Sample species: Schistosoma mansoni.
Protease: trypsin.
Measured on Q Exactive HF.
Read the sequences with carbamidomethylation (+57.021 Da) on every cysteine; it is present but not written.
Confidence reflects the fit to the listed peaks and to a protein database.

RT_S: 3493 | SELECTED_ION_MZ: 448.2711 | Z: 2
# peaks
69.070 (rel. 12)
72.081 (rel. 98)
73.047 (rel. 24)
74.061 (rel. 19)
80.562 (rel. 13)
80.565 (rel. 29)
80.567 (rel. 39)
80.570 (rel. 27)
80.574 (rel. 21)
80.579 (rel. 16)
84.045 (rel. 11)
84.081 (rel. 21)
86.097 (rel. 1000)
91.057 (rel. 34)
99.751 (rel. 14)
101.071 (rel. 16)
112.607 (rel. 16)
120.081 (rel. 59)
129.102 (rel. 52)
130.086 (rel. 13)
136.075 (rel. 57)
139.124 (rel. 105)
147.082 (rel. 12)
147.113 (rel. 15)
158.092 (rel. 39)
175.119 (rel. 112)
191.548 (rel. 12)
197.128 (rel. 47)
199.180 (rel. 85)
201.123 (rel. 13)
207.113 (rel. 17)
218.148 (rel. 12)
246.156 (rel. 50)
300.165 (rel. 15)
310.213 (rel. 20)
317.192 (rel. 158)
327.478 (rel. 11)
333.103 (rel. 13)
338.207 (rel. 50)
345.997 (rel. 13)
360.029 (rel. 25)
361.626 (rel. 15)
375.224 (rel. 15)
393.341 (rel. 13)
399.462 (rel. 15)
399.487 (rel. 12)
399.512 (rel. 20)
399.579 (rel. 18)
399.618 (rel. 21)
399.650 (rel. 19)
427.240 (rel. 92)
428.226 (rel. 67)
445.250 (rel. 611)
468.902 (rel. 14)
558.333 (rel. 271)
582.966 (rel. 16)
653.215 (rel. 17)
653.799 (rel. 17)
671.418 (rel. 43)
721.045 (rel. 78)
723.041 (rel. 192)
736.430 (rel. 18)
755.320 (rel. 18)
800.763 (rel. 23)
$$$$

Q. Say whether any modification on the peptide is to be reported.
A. Yes, cyclisation to pyroglutamate on the N-terminus.

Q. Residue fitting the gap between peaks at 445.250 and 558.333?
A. It works out to 113.083, which fits leucine or isoleucine (L/I) (residue mass 113.084).

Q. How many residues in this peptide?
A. It has 8 residues.

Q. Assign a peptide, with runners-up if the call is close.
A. (pyro)-QILIQAAR - 0.99

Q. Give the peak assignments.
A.
84.045	a1
86.097	immonium L/I
101.071	immonium Q
158.092	y1-NH3
175.119	y1
197.128	a2
207.113	b2-H2O
246.156	y2
300.165	y3-NH3
310.213	a3
317.192	y3
338.207	b3
427.240	y4-H2O
428.226	y4-NH3
445.250	y4
558.333	y5
671.418	y6

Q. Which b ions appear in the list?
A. b3.

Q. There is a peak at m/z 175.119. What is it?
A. At m/z 175.119: y1, corresponding to the last residue (R), charge 1+.

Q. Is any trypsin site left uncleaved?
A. No site was missed.

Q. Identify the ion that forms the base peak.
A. m/z 86.097 is assigned as immonium L/I, that is, the immonium ion of leucine or isoleucine.